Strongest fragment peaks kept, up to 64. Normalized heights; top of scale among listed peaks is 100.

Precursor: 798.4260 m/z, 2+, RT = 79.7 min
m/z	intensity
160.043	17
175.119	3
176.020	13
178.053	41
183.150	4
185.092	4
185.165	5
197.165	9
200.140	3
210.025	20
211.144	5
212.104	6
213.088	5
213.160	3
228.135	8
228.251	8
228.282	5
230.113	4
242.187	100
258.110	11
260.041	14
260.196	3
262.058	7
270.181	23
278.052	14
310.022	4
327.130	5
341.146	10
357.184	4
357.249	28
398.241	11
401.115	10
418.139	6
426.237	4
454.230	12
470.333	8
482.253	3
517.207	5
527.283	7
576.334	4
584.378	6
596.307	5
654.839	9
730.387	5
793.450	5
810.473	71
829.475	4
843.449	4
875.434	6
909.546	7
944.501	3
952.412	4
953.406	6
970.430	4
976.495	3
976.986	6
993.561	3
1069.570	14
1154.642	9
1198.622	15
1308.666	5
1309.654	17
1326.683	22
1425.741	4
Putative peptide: (cam)-LVQEC(cam)VPENLPLK
Match confidence: fair
Identified fragments:
  242.187 a2
  810.473 y7
  357.249 y3
  270.181 b2
  1326.683 y11
  1309.654 y11-NH3
  1198.622 y10
  1069.570 y9
  454.230 int(PENL)
  258.110 int(QE)
  398.241 b3
  341.146 int(PEN)
  654.839 y11-H2O^2+
  228.135 int(VQ)
  470.333 y4
  909.546 y8
  527.283 b4
  584.378 y5
  418.139 int(QEC(cam))
  793.450 y7-NH3
  1308.666 y11-H2O
  211.144 int(LP)
  517.207 int(VQEC(cam))
  1425.741 y12
  183.150 int(LP-CO)
  230.113 int(QE-CO)
  260.196 y2
  200.140 int(VQ-CO)

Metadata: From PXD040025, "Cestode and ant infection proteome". The sample comes from Temnothorax nylanderi. Proteins were digested with trypsin. Spectra were recorded on Q Exactive HF using HCD fragmentation.